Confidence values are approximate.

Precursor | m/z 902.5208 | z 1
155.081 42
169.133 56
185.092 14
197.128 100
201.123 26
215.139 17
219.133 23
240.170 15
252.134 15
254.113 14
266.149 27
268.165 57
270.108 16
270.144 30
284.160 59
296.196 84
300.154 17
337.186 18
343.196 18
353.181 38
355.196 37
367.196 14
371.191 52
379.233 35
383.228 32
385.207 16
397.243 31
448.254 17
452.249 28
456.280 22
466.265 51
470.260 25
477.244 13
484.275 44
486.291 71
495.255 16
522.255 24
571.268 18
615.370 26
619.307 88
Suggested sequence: ISSPVLSLS
Conf.: weak
Close rivals: ISSPVVTSL (very weak)
Another sequence also explains some of the peaks.
Fragment annotation for the first candidate:
155.081 42 unassigned
169.133 56 unassigned
185.092 14 unassigned
197.128 100 unassigned
201.123 26 b2
215.139 17 unassigned
219.133 23 y2
240.170 15 unassigned
252.134 15 unassigned
254.113 14 unassigned
266.149 27 unassigned
268.165 57 unassigned
270.108 16 unassigned
270.144 30 unassigned
284.160 59 unassigned
296.196 84 unassigned
300.154 17 unassigned
337.186 18 unassigned
343.196 18 unassigned
353.181 38 unassigned
355.196 37 unassigned
367.196 14 b4-18
371.191 52 unassigned
379.233 35 unassigned
383.228 32 unassigned
385.207 16 b4
397.243 31 unassigned
448.254 17 unassigned
452.249 28 unassigned
456.280 22 a5
466.265 51 b5-18
470.260 25 unassigned
477.244 13 unassigned
484.275 44 b5
486.291 71 unassigned
495.255 16 unassigned
522.255 24 unassigned
571.268 18 unassigned
615.370 26 y6
619.307 88 unassigned

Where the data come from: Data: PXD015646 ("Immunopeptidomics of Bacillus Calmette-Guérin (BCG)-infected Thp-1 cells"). Experimental condition: organism: Homo sapiens infected with Mycobacterium bovis BCG; strain: THP-1; material: macrophage-like cells (PMA-differentiated); treatment: infection with BCG-GFP; extract: HLA class I-bound peptides (W6/32 immunoprecipitation); fraction: pooled odd HPLC fractions. No enzymatic digestion preceded the measurement of these peptides. What were the spectra measured on? Orbitrap Fusion Lumos.